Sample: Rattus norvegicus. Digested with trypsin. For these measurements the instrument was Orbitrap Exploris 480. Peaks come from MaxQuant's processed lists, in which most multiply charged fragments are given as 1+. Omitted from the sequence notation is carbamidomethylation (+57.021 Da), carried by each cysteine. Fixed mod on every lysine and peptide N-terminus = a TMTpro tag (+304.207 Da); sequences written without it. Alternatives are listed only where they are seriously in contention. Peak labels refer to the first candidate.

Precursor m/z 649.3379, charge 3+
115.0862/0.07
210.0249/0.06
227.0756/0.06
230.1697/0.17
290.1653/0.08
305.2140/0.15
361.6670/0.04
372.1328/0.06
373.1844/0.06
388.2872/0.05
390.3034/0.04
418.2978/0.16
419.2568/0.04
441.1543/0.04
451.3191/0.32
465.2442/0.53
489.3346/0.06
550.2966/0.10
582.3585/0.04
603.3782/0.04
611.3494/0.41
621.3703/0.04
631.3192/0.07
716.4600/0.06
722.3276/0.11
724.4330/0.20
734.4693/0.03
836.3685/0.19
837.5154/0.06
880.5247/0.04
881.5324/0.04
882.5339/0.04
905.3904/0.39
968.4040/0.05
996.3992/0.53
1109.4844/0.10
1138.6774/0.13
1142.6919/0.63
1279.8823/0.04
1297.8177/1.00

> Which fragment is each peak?
m/z 451.3191: y1 +K
m/z 611.3494: y2 +C
m/z 724.4330: y3 +I
m/z 837.5154: y4 +L
m/z 465.2442: b1 +C
m/z 722.3276: b3 +PC
m/z 836.3685: b4 +N
m/z 996.3992: b5 +C
m/z 1109.4844: b6 +L
m/z 968.4040: a5
m/z 372.1328: int PCN
m/z 305.2140: tag ion

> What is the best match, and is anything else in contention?
CPCNCLLICK 0.99

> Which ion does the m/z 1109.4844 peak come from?
Ion b6 is the peak at m/z 1109.4844: the first 6 residues (CPCNCL), charge 1+.

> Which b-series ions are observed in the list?
b1, b3, b4, b5 and b6.

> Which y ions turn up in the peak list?
y1, y2, y3 and y4.